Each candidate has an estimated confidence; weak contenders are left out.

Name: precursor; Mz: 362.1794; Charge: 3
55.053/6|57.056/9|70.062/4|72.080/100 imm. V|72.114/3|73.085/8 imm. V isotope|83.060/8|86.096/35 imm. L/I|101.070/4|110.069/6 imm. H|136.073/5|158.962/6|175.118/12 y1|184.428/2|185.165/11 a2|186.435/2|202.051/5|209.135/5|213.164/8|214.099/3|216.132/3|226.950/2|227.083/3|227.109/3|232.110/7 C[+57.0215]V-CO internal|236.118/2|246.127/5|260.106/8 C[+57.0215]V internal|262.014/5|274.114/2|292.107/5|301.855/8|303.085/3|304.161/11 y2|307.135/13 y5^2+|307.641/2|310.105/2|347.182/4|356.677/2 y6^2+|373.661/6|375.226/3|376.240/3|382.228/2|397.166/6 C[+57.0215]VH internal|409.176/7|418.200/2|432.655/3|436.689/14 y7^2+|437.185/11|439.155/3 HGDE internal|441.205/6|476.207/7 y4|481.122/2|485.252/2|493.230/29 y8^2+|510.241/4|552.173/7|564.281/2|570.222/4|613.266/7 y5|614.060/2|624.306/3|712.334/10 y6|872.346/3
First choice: VLC[+57.0215]VHGDER
How sure: 0.99
Chemical formula: C44H73N15O15S
Bond coverage: 7 of 8
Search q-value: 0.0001
Species: Haloferax mediterranei

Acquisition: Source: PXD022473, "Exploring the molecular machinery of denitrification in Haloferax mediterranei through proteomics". The biological material was derived from Haloferax mediterranei ATCC 33500. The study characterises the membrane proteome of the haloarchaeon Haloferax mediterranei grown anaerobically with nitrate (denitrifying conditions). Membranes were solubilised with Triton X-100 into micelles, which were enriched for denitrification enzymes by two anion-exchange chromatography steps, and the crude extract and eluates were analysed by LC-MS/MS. Experimental condition: strain: R-4 (ATCC 33500); material: membrane fraction (detergent micelles); genotype: wild type; treatment: anaerobic with 50 mM nitrate (denitrifying); time: 6 days anaerobic incubation; medium: 20% salt water with 0.5% yeast extract; extract: Triton X-100 solubilised membrane proteins; method: reversed-phase peptide LC, positive ESI QTOF, Auto MS/MS. enzyme=trypsin. The data were collected using CID fragmentation.